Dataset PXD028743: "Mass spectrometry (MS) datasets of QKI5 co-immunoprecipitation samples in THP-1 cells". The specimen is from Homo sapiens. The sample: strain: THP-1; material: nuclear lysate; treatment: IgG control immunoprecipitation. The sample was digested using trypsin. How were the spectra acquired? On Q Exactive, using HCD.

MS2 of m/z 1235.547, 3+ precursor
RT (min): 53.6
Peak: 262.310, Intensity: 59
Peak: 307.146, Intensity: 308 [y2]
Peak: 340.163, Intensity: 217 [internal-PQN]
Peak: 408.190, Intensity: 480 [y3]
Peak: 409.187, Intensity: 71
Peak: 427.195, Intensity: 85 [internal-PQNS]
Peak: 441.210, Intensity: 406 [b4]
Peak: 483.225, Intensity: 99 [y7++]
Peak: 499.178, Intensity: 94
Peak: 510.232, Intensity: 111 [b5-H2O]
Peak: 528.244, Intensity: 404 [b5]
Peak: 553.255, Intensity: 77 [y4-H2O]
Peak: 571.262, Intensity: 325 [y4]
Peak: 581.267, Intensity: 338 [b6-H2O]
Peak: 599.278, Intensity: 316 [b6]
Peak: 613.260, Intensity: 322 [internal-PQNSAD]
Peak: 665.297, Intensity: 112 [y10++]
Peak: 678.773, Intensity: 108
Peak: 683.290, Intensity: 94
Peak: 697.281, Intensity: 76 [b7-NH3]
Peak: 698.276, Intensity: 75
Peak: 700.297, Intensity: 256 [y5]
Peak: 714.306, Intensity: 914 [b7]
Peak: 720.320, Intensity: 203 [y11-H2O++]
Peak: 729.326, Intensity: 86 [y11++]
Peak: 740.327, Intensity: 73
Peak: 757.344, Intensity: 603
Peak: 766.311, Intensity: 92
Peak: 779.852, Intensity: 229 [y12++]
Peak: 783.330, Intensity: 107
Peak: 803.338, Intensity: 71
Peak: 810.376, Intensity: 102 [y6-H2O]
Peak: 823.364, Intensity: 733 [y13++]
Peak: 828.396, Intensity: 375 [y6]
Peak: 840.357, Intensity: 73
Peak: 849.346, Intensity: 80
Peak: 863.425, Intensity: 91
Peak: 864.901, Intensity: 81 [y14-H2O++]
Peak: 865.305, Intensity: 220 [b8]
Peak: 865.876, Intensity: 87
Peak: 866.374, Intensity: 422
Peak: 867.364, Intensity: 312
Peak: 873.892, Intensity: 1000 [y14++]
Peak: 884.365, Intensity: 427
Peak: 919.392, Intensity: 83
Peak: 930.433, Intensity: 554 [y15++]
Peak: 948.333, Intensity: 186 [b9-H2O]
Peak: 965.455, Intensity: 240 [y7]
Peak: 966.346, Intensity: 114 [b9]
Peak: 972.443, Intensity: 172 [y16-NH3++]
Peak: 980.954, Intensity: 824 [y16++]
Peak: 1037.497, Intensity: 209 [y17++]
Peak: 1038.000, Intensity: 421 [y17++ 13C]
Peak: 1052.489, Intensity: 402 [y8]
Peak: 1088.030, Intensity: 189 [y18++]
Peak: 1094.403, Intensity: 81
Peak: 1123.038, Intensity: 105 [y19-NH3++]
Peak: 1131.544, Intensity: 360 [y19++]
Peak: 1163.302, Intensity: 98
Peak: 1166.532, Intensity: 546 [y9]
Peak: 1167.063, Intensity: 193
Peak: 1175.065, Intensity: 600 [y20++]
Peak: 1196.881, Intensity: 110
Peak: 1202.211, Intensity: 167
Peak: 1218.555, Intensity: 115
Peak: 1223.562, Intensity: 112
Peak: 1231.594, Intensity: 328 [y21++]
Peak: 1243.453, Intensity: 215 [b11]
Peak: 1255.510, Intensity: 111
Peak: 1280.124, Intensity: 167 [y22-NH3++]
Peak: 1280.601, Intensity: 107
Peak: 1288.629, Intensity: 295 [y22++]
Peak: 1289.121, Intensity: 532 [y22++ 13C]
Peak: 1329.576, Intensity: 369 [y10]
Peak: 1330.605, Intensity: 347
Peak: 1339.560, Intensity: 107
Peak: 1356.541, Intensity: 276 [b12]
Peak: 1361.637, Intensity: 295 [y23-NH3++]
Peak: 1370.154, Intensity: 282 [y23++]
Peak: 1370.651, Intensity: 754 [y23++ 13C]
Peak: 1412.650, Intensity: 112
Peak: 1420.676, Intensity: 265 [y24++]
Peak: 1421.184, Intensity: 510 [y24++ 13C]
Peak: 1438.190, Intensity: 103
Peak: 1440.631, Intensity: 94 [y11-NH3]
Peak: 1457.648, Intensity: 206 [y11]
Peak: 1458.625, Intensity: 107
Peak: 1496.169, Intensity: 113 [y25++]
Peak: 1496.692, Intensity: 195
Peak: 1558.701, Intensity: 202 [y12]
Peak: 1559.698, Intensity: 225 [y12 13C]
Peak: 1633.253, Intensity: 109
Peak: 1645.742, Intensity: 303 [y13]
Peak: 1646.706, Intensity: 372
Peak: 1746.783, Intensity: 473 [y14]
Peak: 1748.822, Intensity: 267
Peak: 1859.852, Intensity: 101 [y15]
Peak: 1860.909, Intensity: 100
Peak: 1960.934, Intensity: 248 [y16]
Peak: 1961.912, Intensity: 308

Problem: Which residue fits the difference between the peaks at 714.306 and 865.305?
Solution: With a residue mass of 150.994, cysteine (C) with trioxidation matches the gap of 150.999.

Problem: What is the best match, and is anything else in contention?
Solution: TPQNSADC(+47.98)TYNLSSTLTLTSTQYNSHKEYTC(+57.02)K, 0.90

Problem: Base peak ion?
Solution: At m/z 873.892 the ion is y14++, which denotes the last 14 residues (TSTQYNSHKEYTCK), charge 2+.